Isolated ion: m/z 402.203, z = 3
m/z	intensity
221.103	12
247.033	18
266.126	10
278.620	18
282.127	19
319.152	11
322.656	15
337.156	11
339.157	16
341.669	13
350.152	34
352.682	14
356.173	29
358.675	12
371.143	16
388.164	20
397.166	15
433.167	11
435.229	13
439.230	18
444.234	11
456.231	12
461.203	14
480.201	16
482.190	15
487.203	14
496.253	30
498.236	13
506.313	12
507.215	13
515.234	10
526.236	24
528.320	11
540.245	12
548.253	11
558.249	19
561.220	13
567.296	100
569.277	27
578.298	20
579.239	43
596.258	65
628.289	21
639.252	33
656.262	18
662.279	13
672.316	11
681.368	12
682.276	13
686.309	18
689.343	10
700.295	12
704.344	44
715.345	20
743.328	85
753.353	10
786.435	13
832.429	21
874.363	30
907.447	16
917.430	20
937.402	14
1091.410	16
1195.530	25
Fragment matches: y5 = 567.296, y6 = 704.344, y4 = 496.253, y7 = 832.429, y6++ = 352.682
Top hit: IAGMQHAFMAK
Assignment confidence: 90%
PTMs: none
Matched intensity: 16%
Backbone bonds with an ion: 4 of 10
Measured neutral mass: 1203.587 Da
Order not shown by the fragments: I1-M4, F8-K11

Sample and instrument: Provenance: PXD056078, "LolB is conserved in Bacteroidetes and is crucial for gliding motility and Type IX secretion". Material from Flavobacterium johnsoniae was analysed. Proteolytic enzyme: trypsin. These spectra were measured on timsTOF Pro.